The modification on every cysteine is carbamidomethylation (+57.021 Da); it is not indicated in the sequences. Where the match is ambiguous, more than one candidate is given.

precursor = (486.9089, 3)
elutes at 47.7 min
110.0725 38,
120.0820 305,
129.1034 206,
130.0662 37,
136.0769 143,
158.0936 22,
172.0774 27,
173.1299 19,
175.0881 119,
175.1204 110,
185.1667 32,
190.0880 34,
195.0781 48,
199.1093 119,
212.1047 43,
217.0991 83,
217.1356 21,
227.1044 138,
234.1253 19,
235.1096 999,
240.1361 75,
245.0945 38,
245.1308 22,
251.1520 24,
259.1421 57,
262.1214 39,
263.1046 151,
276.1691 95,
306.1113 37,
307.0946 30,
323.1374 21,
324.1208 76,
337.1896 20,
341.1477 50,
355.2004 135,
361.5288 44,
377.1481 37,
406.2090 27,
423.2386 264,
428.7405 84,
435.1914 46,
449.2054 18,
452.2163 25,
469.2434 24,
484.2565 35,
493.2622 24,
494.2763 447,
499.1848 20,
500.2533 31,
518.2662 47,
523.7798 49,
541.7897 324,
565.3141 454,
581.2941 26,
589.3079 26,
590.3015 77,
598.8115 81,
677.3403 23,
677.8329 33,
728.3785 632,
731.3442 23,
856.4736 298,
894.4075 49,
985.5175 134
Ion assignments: 120.08 = immonium F, 136.08 = immonium Y, 158.09 = y1-NH3, 175.12 = y1, 199.11 = internal PE-CO, 212.10 = internal NP, 227.10 = internal PE, 234.13 = internal FN-CO, 235.11 = a2, 245.09 = b2-H2O, 259.14 = y2-NH3, 262.12 = internal FN, 263.10 = b2, 276.17 = y2, 323.14 = internal NPE-H2O, 337.19 = internal PEK-H2O, 341.15 = internal NPE, 355.20 = internal PEK, 361.53 = y9(3+), 377.15 = b3, 406.21 = y3-NH3, 423.24 = y3, 428.74 = y7(2+), 469.24 = internal NPEK, 484.26 = y8-H2O(2+), 493.26 = y8(2+), 494.28 = y4, 518.27 = internal PEKY, 541.79 = y9(2+), 565.31 = y5, 590.30 = y10-NH3(2+), 598.81 = y10(2+), 728.38 = y6, 731.34 = b6, 856.47 = y7, 894.41 = b7, 985.52 = y8
Peptide matches:
1) DFNPEKYAAFTR	99%
Mods: none | Elemental formula: C67H95N17O20 | Calculated mass: 1457.6939 Da | Error: +7.5 ppm | Intensity explained: 82% | Backbone bonds with an ion: 10 of 11 | Observed mass: 1457.705 Da | Residues the ladder does not order: D1-F2

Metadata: This one is from Homo sapiens. Digestion protease: trypsin. Spectra were acquired by HCD fragmentation.